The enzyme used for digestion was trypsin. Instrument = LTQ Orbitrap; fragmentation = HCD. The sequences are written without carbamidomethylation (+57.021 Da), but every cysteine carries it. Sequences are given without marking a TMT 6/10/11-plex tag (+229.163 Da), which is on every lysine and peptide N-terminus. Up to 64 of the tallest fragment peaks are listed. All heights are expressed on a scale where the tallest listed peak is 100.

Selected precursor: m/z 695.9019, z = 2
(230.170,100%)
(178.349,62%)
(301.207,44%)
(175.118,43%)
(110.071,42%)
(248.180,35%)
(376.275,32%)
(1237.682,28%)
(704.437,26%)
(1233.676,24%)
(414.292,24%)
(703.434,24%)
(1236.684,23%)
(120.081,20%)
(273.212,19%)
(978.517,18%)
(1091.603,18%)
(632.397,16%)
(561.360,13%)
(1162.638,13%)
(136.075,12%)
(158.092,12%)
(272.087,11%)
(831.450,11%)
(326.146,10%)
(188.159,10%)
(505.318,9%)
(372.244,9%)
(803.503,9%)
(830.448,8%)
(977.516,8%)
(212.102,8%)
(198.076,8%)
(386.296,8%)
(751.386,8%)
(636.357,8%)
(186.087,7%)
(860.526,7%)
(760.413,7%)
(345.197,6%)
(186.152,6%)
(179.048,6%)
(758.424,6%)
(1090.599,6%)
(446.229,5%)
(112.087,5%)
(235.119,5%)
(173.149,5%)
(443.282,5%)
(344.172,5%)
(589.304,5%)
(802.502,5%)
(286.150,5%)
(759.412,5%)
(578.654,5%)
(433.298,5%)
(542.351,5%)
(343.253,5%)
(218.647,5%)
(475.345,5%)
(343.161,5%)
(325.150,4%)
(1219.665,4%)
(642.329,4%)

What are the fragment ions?
230.170 [intact tag], 301.207 [b1], 175.118 [y1], 414.292 [b2], 703.434 [b5], 120.081 [Imm-F], 273.212 [a1], 632.397 [b4], 561.360 [b3], 158.092 [y1-NH3], 830.448 [y9], 977.516 [y10], 386.296 [a2], 1090.599 [y11], 112.087 [Imm-R-NH3], 589.304 [y6], 802.502 [b6], 286.150 [y2-NH3], 759.412 [y8]

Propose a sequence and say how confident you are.
ALFAAVGTAGQR
Estimated probability: 99%

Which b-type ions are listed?
b1, b2, b3, b4, b5 and b6.